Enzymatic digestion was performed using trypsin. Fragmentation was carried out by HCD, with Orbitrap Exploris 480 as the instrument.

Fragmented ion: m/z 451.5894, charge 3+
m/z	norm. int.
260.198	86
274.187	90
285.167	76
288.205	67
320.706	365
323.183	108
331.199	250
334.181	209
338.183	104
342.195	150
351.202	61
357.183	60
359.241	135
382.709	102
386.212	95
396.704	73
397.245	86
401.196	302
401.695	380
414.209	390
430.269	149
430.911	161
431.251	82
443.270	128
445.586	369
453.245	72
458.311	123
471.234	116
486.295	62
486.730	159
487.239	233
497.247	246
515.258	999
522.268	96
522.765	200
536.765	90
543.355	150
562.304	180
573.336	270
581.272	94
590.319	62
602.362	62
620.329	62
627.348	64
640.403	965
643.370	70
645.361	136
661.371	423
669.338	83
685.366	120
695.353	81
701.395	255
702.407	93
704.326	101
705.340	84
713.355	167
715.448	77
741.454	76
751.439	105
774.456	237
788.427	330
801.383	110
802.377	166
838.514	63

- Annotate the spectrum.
  331.199 = y3 +SPK; 430.269 = y4 +V; 543.355 = y5 +L; 640.403 = y6 +P; 320.706 = y6 2+; 741.454 = y7 +T; 838.514 = y8 +P; 285.167 = b3 +RGA; 414.209 = b4 +E; 515.258 = b5 +T; 713.355 = b7 +PT; 357.183 = b7 2+; 590.319 = y12-NH3 2+; 497.247 = b5-H2O; 695.353 = b7-H2O; 396.704 = b8-H2O 2+; 453.245 = b9-H2O 2+; 685.366 = a7; 445.586 = prec-H2O 3+; 397.245 = internal-PLVS

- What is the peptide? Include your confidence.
  RGAETPTPLVSPK
Estimated confidence: 0.99

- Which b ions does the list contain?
  b3, b4, b5 and b7.

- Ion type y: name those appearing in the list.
  y3, y4, y5, y6, y7 and y8.

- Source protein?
  Long-chain-fatty-acid--CoA ligase (MXAN_2536, Q1D9B8), residues 155 to 167.

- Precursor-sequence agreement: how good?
  The error is +0.3 ppm relative to the theoretical m/z of 451.5893.